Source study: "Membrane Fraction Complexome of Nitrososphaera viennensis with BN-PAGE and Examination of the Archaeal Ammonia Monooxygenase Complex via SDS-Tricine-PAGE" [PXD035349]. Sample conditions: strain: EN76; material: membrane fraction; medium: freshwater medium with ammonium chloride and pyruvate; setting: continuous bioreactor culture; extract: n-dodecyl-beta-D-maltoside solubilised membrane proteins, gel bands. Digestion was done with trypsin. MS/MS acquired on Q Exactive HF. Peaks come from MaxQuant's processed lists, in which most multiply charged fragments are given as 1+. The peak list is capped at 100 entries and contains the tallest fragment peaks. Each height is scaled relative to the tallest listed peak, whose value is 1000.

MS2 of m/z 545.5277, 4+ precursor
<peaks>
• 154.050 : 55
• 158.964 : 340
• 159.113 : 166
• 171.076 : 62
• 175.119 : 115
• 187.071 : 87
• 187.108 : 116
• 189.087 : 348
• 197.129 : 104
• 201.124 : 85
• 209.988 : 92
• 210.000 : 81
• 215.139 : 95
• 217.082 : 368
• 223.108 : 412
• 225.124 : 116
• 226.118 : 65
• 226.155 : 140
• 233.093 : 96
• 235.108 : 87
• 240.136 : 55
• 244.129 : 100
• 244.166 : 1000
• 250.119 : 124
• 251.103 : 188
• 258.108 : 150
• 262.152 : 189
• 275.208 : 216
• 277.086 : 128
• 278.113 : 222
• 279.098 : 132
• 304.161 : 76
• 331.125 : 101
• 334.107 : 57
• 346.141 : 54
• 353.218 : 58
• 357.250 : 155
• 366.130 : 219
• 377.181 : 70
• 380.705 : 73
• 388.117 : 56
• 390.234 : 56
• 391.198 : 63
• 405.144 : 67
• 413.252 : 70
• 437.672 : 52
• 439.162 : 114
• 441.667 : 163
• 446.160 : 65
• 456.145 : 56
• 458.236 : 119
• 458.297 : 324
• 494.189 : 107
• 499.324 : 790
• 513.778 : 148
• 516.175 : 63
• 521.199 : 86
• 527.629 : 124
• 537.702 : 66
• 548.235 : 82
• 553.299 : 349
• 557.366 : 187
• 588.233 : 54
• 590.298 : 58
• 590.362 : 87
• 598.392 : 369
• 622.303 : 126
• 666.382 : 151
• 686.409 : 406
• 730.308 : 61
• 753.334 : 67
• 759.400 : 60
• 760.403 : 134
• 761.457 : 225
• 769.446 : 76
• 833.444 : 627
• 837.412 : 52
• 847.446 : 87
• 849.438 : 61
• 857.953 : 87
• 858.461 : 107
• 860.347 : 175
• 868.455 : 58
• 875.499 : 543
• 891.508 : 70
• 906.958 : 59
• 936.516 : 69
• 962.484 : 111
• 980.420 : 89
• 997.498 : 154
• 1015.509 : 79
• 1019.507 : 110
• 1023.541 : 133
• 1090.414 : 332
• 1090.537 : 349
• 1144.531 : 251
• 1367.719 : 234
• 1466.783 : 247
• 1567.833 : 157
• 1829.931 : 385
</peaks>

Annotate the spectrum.
275.208 y_2 +KK, 390.234 y_3 +D, 553.299 y_4 +Y, 666.382 y_5 +I, 936.516 y_8 +GNV, 1023.541 y_9 +S, 1367.719 y_12 +TDK, 1466.783 y_13 +V, 1567.833 y_14 +T, 857.953 y_15^2 +F, 1829.931 y_16 +D, 458.236 y_16^4, 187.108 b_2 +VS, 622.303 b_11^2, 849.438 y_15-NH3^2, 906.958 y_16-NH3^2, 159.113 a_2, 858.461 y_15^2 13C

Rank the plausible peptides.
VSYDFTVTDKSGNVIYDKK [99%]